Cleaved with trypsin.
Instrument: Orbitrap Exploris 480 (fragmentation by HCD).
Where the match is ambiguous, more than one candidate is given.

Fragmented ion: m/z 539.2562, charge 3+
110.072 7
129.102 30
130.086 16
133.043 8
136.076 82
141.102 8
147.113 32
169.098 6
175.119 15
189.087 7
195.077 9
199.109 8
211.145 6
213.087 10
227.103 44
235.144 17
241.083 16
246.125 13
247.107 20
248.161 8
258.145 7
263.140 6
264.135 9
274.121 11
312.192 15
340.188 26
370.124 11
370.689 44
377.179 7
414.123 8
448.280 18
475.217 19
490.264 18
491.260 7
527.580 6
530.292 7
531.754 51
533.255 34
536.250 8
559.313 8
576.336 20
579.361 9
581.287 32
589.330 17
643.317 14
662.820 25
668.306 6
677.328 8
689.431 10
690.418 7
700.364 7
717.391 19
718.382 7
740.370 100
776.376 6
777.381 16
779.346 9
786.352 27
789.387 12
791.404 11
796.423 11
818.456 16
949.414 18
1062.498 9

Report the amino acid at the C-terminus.
Residue: lysine (K).

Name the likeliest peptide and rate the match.
  QYYVLC[Carbamidomethyl]NNREEK (0.99)

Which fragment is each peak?
m/z 129.102: y(1)-H2O
m/z 130.086: y(1)-NH3
m/z 133.043: imm C(cam)
m/z 136.076: imm Y
m/z 147.113: y(1)
m/z 258.145: y(2)-H2O
m/z 264.135: a(2)
m/z 274.121: b(2)-H2O
m/z 475.217: y(7)²⁺
m/z 531.754: y(8)²⁺
m/z 533.255: parent-H2O³⁺
m/z 536.250: b(4)-H2O
m/z 581.287: y(9)²⁺
m/z 662.820: y(10)²⁺
m/z 789.387: y(6)
m/z 949.414: y(7)
m/z 1062.498: y(8)

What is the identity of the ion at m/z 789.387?
m/z 789.387 is labelled y(6), which refers to the last 6 residues (NNREEK), charge 1+.